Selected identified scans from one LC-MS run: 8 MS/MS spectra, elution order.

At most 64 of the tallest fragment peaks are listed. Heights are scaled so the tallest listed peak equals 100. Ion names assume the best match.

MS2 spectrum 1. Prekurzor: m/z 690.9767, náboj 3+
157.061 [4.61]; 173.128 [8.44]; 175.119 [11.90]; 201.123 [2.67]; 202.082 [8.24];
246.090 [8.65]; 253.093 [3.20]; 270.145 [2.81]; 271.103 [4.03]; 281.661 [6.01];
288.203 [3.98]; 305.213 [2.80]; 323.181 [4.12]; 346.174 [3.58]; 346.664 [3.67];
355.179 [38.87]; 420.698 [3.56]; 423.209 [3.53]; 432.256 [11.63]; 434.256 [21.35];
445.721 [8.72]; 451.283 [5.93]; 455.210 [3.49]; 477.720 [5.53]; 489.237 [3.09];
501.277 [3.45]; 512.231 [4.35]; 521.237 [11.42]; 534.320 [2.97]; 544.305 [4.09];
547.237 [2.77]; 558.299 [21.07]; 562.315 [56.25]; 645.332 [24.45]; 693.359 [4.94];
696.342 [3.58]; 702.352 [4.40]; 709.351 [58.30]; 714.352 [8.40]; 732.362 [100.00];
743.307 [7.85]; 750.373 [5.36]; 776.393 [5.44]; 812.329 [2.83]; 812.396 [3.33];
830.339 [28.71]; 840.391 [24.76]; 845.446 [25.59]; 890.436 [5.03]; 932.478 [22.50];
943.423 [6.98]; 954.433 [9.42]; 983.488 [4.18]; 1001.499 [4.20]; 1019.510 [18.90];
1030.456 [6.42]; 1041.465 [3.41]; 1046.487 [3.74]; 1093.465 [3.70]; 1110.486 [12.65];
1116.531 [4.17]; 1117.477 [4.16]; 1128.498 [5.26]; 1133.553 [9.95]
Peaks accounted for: y1+ +R 175.119 | y2+ +L 288.203 | y4+ +GS 432.256 | y7+ +SGS(ph) 743.307 | y8+ +S 830.339 | y9+ +I 943.423 | y10+ +S 1030.456 | y11+ +S 1117.477 | b1+ +(tmtpro)-E 434.256 | b2+ +Q 562.315 | b3+ +M(ox) 709.351 | b4+ +M 840.391 | b5+ +N 954.433 | b6+ +S 1041.465 | b7+ +S 1128.498 | y5-H3PO4+ 501.277 | y6-H3PO4+ 558.299 | y7-H3PO4+ 645.332 | y8-H3PO4+ 732.362 | y8-H2O+ 812.329 | y9-H3PO4+ 845.446 | y10-H3PO4+ 932.478 | y11-H3PO4+ 1019.510 | y12-H3PO4+ 1133.553 | b2-H2O+ 544.305 | b4-CH4SO+ 776.393 | b5-CH4SO+ 890.436 | b7-H2O+ 1110.486 | a2+ 534.320 | a4+ 812.396 | SI-CO internal 173.128 | SI internal 201.123 | NS internal 202.082 | MN internal 246.090 | intact tag 305.213
Potential peptides:
- (tmtpro)-EQM(ox)MNSSISSGS(ph)GSLR - 85%
- (tmtpro)-EQM(ox)MNSSISSGSGS(ph)LR - 10%
The site of the modification is ambiguous.
Modified residues: a TMTpro tag on the N-terminus, oxidation on M3 and phosphorylation on S12 | Molecular formula: C72[13C]7H137N22[15N]2O34PS2 | Source protein: Disks large homolog 1 (DLG1, Q12959)

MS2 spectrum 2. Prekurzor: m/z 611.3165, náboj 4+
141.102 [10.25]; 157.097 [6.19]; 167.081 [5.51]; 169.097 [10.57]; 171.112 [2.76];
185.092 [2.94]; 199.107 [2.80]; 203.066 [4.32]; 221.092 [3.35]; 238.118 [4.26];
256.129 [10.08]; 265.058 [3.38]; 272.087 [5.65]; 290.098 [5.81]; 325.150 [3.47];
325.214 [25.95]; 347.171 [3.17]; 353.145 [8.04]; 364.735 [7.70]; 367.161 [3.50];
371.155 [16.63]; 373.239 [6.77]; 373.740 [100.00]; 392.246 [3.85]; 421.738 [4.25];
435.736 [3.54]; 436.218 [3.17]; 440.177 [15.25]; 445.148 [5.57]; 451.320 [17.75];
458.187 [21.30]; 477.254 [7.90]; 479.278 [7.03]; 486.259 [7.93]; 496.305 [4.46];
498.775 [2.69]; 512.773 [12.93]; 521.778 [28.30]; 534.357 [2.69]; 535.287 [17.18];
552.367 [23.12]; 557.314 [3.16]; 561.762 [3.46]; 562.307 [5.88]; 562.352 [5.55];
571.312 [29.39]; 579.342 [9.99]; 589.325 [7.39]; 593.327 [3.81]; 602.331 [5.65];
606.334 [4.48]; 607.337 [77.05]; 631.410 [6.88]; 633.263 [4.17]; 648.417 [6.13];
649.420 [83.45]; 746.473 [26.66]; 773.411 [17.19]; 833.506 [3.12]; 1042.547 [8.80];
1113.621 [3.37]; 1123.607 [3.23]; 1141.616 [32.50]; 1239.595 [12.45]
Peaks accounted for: y1+ +K(tmtpro) 451.320 | y2+ +T 552.367 | y3+ +P 649.420 | y3++ 325.214 | y4+ +P 746.473 | y4++ 373.740 | y5+ +S 833.506 | y9++ 602.331 | b1+ +(tmtpro)-S 392.246 | b2+ +S 479.278 | b3+ +Q 607.337 | b9+ 1239.595 | y2-H2O+ 534.357 | y3-H2O+ 631.410 | y4-H2O++ 364.735 | y9-H2O++ 593.327 | b3-H2O+ 589.325 | b5-H3PO4+ 773.411 | b8-H3PO4+ 1042.547 | b9-H3PO4+ 1141.616 | a3+ 579.342 | PA-CO internal 141.102 | SP-CO internal 157.097 | SP-H2O internal 167.081 | PA internal 169.097 | AV internal 171.112 | SP internal 185.092 | PT internal 199.107 | SD internal 203.066 | PAS-H2O internal 238.118 | PAS internal 256.129 | PS(ph) internal 265.058 | SDS-H2O internal 272.087 | SDS internal 290.098 | PASD internal 371.155 | PASDS internal 458.187 | PS(ph)PTAV internal 633.263
Potential peptides:
- (tmtpro)-SSQPS(ph)PTAVPASDSPPTK(tmtpro) - 98%
Modified residues: a TMTpro tag on the N-terminus, phosphorylation on S5 and a TMTpro tag on K18 | Molecular formula: C90[13C]14H171N22[15N]4O38P | Source protein: MAP7 domain-containing protein 1 (MAP7D1, Q3KQU3)

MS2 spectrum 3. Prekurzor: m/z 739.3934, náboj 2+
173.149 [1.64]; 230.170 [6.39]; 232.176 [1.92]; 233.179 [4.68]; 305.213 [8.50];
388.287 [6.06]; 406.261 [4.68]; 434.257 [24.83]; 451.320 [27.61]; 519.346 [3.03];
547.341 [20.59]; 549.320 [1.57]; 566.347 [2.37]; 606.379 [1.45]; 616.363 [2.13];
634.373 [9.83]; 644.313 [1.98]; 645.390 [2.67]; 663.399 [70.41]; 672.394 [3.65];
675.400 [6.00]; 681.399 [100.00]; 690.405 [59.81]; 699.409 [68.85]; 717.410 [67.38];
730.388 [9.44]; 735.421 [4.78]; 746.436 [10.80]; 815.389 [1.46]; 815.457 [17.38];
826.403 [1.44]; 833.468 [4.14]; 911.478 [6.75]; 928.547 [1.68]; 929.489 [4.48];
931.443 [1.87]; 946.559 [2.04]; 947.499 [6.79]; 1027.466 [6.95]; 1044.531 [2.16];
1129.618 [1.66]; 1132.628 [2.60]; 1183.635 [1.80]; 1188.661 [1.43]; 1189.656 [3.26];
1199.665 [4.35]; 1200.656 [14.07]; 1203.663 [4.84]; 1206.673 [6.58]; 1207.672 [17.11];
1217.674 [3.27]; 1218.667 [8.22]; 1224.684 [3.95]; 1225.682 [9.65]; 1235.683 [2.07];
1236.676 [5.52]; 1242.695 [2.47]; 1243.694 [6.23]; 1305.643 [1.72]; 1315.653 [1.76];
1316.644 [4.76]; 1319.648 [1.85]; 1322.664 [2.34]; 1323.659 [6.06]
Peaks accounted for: y1+ +K(tmtpro) 451.320 | y2+ +D 566.347 | y3+ +P 663.399 | y5+ +ST(ph) 931.443 | y6+ +L 1044.531 | b1+ +(tmtpro)-E 434.257 | b2+ +L 547.341 | b3+ +S 634.373 | b4+ +T(ph) 815.389 | b6+ +PD 1027.466 | y2-NH3+ 549.320 | y3-H2O+ 645.390 | y4-H3PO4+ 746.436 | y4-H2O+ 826.403 | y5-H3PO4+ 833.468 | y6-H3PO4+ 946.559 | b3-H2O+ 616.363 | b4-H3PO4+ 717.410 | b6-H3PO4+ 929.489 | a1+ 406.261 | a2+ 519.346 | a3+ 606.379 | parent-H3PO4++ 690.405 | parent-H2O++ 730.388 | intact tag 305.213
Potential peptides:
- (tmtpro)-ELST(ph)PDK(tmtpro) - 99%
Modified residues: a TMTpro tag on the N-terminus, phosphorylation on T4 and a TMTpro tag on K7 | Molecular formula: C49[13C]14H107N10[15N]4O23P | Source protein: Pleckstrin homology domain-containing family A member 6 (PLEKHA6, Q9Y2H5)

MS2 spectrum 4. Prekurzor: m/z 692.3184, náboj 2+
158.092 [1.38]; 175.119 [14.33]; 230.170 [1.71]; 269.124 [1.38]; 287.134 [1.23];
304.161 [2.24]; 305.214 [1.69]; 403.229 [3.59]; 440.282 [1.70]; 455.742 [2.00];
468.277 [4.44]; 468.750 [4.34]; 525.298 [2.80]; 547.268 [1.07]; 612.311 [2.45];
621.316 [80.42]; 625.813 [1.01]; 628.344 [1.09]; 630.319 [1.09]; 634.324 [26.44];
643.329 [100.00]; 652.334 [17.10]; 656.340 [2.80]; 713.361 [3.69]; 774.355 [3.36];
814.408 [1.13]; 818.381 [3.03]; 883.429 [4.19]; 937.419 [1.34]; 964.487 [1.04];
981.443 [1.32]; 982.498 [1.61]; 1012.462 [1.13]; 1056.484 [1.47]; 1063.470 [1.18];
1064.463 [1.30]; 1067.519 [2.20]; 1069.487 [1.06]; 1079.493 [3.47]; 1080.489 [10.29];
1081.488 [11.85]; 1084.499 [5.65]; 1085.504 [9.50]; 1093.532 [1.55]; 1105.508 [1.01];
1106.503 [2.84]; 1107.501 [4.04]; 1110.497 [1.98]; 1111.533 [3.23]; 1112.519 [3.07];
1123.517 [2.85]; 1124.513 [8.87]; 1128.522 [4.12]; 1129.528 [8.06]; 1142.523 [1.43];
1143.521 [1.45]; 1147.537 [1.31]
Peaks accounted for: y1+ +R 175.119 | y2+ +E 304.161 | y3+ +V 403.229 | b1+ +(tmtpro)-Y 468.277 | b2+ +G 525.298 | b3+ +M 656.340 | b4+ +G 713.361 | b5+ +T 814.408 | y1-NH3+ 158.092 | y2-NH3+ 287.134 | y6-H3PO4+ 630.319 | y8-H3PO4+ 818.381 | b6-H3PO4+ 883.429 | b7-H3PO4+ 982.498 | b8-H3PO4+ 1111.533 | a1+ 440.282 | a3+ 628.344 | parent-H3PO4++ 643.329 | intact tag 305.214
Potential peptides:
- (tmtpro)-YGMGTS(ph)VER - 95%
Modified residues: a TMTpro tag on the N-terminus and phosphorylation on S6 | Molecular formula: C49[13C]7H92N13[15N]2O21PS | Source protein: Pyruvate dehydrogenase E1 component subunit alpha, somatic form, mitochondrial (PDHA1, P08559)

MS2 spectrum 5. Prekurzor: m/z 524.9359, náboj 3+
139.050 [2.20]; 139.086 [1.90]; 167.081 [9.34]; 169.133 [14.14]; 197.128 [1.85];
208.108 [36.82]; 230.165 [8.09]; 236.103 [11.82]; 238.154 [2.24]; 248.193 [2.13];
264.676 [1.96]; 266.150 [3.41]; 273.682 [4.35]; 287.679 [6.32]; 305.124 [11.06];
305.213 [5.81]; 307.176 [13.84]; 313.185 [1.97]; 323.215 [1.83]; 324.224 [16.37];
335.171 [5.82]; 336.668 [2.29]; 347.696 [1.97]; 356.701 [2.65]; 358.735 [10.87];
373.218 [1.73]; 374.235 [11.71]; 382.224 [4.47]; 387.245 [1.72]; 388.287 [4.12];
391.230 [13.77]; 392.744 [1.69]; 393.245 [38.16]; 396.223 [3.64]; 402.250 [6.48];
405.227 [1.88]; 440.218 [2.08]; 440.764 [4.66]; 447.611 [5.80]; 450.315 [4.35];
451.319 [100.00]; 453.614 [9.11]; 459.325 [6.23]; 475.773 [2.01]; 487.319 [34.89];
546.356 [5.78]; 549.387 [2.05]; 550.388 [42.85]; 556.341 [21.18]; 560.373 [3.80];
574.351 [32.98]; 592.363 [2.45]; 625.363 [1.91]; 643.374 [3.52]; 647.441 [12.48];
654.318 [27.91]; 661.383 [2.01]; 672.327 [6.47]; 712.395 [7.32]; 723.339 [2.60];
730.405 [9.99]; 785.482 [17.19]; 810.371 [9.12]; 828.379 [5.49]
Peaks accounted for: y1+ +K(tmtpro) 451.319 | y2+ +V 550.388 | y3+ +P 647.441 | y3++ 324.224 | b3+ +(tmtpro)-S(ph)LS 672.327 | y4-H3PO4++ 358.735 | y5-H3PO4++ 402.250 | b2-H3PO4+ 487.319 | b3-H3PO4+ 574.351 | b3-H2O+ 654.318 | b4-H3PO4+ 661.383 | b5-H3PO4+ 828.379 | PV-CO internal 169.133 | PV internal 197.128 | intact tag 305.213
Potential peptides:
- (tmtpro)-S(ph)LSSS(ph)PVK(tmtpro) - 99%
Modified residues: a TMTpro tag on the N-terminus, phosphorylation on S1, phosphorylation on S5 and a TMTpro tag on K8 | Molecular formula: C50[13C]14H113N11[15N]4O25P2 | Source protein: Cdc42 effector protein 4 (CDC42EP4, Q9H3Q1)

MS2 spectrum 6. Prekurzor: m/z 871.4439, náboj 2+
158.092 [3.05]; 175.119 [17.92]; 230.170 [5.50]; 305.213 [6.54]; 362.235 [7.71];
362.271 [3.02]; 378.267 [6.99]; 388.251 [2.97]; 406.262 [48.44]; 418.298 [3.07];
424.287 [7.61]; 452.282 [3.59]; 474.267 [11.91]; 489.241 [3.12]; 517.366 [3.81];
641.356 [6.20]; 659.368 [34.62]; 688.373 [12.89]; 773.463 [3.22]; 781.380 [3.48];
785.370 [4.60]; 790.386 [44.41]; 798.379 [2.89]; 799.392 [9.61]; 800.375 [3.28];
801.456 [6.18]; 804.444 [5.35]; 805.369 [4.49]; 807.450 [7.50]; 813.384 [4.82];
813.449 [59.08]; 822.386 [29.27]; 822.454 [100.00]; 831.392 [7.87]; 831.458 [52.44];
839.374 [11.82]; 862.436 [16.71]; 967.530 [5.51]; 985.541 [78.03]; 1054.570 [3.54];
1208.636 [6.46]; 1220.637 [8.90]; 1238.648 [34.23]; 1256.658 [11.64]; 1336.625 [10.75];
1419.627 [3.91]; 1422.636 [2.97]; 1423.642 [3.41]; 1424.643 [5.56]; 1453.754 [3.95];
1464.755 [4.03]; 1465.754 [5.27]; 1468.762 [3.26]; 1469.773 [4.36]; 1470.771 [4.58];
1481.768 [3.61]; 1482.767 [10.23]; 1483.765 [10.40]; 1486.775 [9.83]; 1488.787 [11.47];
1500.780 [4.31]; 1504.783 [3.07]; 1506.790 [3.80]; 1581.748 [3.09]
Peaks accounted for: y1+ +R 175.119 | y6+ 688.373 | y7+ +L 801.456 | y9+ +PS 985.541 | y12+ +PSS(ph) 1336.625 | b1+ +(tmtpro)-T 406.262 | y1-NH3+ 158.092 | y9-H2O+ 967.530 | y10-H3PO4+ 1054.570 | y12-H3PO4+ 1238.648 | b4-H3PO4+ 659.368 | a1+ 378.267 | parent-H3PO4++ 822.454 | parent-H2O++ 862.436 | intact tag 305.213
Potential peptides:
- (tmtpro)-TPSS(ph)PSLGSLQQR - 95%
Modified residues: a TMTpro tag on the N-terminus and phosphorylation on S4 | Molecular formula: C64[13C]7H122N19[15N]2O27P | Source protein: CAP-Gly domain-containing linker protein 3 (CLIP3, Q96DZ5)

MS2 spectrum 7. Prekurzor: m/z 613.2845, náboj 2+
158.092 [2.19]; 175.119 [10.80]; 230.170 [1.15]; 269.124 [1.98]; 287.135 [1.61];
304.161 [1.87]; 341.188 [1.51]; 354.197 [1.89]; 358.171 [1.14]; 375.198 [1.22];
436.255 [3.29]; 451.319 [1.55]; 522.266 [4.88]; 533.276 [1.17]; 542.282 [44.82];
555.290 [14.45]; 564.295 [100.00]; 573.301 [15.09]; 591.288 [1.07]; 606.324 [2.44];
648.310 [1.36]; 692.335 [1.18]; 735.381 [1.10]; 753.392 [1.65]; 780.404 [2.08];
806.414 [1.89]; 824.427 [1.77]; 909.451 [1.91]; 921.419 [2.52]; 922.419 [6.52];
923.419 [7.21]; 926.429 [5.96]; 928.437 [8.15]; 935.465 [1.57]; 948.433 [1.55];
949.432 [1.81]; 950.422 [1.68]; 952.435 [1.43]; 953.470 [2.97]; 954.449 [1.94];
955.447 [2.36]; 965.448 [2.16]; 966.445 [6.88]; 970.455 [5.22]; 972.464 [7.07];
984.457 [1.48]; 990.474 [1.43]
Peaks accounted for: y1+ +R 175.119 | y2+ +E 304.161 | y3+ +A 375.198 | y4+ +F 522.266 | b1+ +(tmtpro)-M 436.255 | y1-NH3+ 158.092 | y2-NH3+ 287.135 | y3-NH3+ 358.171 | y5-H3PO4+ 591.288 | y6-H3PO4+ 692.335 | b3-H3PO4+ 606.324 | b4-H3PO4+ 753.392 | b5-H3PO4+ 824.427 | b6-H3PO4+ 953.470 | parent-H3PO4++ 564.295
Potential peptides:
- (tmtpro)-MTS(ph)FAER - 85%
- (tmtpro)-MT(ph)SFAER - 15%
The site of the modification is ambiguous.
Modified residues: a TMTpro tag on the N-terminus and phosphorylation on S3 | Molecular formula: C43[13C]7H82N11[15N]2O18PS

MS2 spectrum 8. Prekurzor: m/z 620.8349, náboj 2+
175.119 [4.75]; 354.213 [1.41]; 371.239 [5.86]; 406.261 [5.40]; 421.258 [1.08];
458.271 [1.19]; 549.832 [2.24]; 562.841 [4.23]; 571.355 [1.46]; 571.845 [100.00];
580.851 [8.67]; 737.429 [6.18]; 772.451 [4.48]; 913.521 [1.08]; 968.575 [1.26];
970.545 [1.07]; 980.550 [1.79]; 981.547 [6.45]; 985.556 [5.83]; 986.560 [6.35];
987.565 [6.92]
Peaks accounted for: y1+ +R 175.119 | y3+ +PV 371.239 | y4+ +S 458.271 | y5+ +I 571.355 | b1+ +(tmtpro)-T 406.261 | y3-NH3+ 354.213 | y7-H3PO4+ 737.429 | b5-H3PO4+ 772.451 | b7-H3PO4+ 968.575 | parent-H3PO4++ 571.845
Potential peptides:
- (tmtpro)-TPS(ph)ISPVR - 95%
Modified residues: a TMTpro tag on the N-terminus and phosphorylation on S3 | Molecular formula: C45[13C]7H91N12[15N]2O18P | Source protein: Catenin delta-2 (CTNND2, Q9UQB3)

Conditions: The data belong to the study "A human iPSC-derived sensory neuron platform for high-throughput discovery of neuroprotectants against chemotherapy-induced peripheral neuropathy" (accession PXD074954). Sample origin: Homo sapiens. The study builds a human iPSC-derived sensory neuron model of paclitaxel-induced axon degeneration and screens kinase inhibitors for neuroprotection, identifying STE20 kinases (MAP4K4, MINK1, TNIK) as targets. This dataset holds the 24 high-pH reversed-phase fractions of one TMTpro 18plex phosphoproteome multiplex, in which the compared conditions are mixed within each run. Experimental condition: run type: fraction series; extract: Fe-NTA phosphopeptide enrichment; fraction: 14. Digested with trypsin. Setup: Orbitrap Ascend, HCD.